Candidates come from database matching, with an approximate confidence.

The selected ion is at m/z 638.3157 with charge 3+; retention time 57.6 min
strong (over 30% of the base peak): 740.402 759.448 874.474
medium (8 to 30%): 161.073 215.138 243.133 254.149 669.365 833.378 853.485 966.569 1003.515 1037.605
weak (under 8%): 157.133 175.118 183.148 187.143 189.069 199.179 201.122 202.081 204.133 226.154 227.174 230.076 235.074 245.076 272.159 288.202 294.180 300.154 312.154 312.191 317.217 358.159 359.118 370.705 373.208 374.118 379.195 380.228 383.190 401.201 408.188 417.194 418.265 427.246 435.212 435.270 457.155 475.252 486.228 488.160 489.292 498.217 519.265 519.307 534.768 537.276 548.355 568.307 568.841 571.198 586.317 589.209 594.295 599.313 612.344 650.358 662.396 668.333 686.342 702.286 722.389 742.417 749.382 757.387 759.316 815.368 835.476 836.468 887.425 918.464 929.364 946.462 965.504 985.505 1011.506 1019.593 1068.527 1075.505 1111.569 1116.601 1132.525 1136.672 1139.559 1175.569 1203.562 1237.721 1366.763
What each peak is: 204.133 [y2], 317.217 [y3], 418.265 [y4], 612.344 [y6], 669.365 [y7], 740.402 [y8], 370.705 [y8++], 853.485 [y9], 427.246 [y9++], 966.569 [y10], 1037.605 [y11], 519.307 [y11++], 1136.672 [y12], 568.841 [y12++], 1237.721 [y13], 1366.763 [y14], 189.069 [b2], 201.122 [y4-NH3++], 722.389 [y8-H2O], 835.476 [y9-H2O], 1019.593 [y11-H2O], 929.364 [b9-H2O], 161.073 [a2], 254.149 [internal-TVA-H2O], 272.159 [internal-TVA], 359.118 [internal-NDE], 374.118 [internal-DEE], 401.201 [internal-ETVA], 488.160 [internal-NDEE]
Top candidate: GMNDEETVALIAGGHTLGK (firm, 99%)
Modified residues: none | Error: -5.6 ppm | Bond coverage: 13 of 18 | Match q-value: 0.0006 | Neutral mass: 1911.925 Da | Order taken from the database: G1-M2, N3-E5, G14-H15, G18-K19

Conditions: Proteolysis was carried out with trypsin. Spectra from Orbitrap Fusion Lumos, fragmentation method HCD.